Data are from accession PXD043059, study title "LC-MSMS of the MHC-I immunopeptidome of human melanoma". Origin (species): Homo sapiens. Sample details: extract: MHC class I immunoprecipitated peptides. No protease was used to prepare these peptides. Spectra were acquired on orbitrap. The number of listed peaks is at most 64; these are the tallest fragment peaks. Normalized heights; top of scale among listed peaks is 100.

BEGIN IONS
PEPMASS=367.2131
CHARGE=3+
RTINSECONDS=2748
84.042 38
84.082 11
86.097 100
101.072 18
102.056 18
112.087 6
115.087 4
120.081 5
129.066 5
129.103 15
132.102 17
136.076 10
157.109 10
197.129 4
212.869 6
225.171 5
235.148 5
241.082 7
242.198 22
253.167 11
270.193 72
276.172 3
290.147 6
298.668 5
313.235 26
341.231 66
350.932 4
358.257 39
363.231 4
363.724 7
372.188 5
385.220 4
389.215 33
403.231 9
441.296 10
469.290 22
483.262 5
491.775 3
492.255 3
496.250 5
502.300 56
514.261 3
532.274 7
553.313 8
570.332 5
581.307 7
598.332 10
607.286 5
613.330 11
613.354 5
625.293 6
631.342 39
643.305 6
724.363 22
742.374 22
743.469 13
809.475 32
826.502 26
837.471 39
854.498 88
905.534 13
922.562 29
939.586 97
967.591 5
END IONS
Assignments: 389.215: y3 +RDV, 502.300: y4 +L, 631.342: y5 +E, 270.193: b2 +RL, 341.231: b3 +A, 469.290: b4 +Q, 235.148: b4++, 598.332: b5 +E, 491.775: b8++ +LRD, 372.188: y3-NH3, 613.330: y5-H2O, 742.374: y6-NH3, 253.167: b2-NH3, 581.307: b5-NH3, 483.262: b8-NH3++, 242.198: a2, 313.235: a3, 441.296: a4, 385.220: internal LRD, 514.261: internal ELRD, 86.097: imm. L/I, 101.072: imm. Q, 102.056: imm. E, 112.087: imm. R-NH3
Match: RLAQELRDV
How sure: confident
Other possibilities: none close
PTMs: none
Formula: C46H82N16O15
Calculated monoisotopic mass: 1098.6146 Da
Error: +2.6 ppm
Cleavages seen: 6 of 8
Protein: V-type proton ATPase 116 kDa subunit a 3 (TCIRG1, Q13488)
Protein positions: 103-111
Protein's organism: Homo sapiens
Measured neutral mass: 1098.617 Da